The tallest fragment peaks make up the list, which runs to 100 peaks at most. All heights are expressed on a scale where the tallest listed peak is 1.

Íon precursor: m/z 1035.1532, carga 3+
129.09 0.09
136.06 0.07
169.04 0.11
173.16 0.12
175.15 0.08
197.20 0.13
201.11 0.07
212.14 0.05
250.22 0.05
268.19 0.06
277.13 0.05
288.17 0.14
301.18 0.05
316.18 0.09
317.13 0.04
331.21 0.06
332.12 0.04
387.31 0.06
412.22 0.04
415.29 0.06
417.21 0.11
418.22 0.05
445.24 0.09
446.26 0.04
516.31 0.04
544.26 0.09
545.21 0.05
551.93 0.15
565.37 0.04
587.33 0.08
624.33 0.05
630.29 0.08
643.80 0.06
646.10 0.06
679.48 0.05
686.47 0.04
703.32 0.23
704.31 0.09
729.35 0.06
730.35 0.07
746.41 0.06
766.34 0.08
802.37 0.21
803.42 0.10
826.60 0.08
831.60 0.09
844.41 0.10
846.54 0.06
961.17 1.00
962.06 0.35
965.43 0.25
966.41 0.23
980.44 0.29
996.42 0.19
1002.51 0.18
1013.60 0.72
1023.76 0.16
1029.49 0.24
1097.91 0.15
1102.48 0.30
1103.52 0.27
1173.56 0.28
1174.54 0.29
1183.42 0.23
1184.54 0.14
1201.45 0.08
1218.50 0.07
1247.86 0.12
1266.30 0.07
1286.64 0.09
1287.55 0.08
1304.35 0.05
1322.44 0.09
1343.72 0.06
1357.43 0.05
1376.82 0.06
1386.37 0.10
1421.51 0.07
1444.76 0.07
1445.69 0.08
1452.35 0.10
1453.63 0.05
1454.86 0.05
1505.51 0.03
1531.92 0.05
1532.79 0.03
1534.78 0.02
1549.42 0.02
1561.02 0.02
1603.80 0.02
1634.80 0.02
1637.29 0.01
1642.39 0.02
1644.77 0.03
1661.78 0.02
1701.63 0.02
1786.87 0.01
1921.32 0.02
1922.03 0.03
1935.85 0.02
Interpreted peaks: 175.15 (y1), 288.17 (y2), 417.21 (y3), 703.32 (y6), 802.37 (y7), 965.43 (y8), 1102.48 (y9), 551.93 (y9²⁺), 1173.56 (y10), 587.33 (y10²⁺), 1286.64 (y11), 643.80 (y11²⁺), 679.48 (y12²⁺), 1444.76 (y13), 766.34 (y14²⁺), 961.17 (y17²⁺), 197.20 (b2), 268.19 (b3), 415.29 (b4), 544.26 (b5), 729.35 (b7), 844.41 (b8), 1183.42 (b11), 1201.45 (b22²⁺), 250.22 (b3-H2O), 169.04 (a2), 1029.49 (prec-H2O³⁺), 136.06 (imm Y), 704.31 (y6 isotope), 803.42 (y7 isotope), 1184.54 (b11 isotope), 1287.55 (y11 isotope)
Ranking:
  VPAFEGKDGFC[Dioxidation]LFESSAIAHYVGNDELR | very likely
PTMs: dioxidation on C11 | Molecular formula: C138H203N35O45S | Monoisotopic mass: 3102.4393 Da | Cleavages seen: 19 of 27 | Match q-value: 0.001 | Precursor neutral mass: 3102.438 Da

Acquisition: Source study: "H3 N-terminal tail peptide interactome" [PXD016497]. The sample was prepared from Xenopus laevis. Recorded for this sample: material: egg extract; extract: biotinylated H3.3 N-terminal tail peptide pull-down, streptavidin beads. The digest was prepared with trypsin. MS2 spectra: HCD, acquired on Orbitrap Fusion. MS2 resolution: low (0.5 m/z tolerance).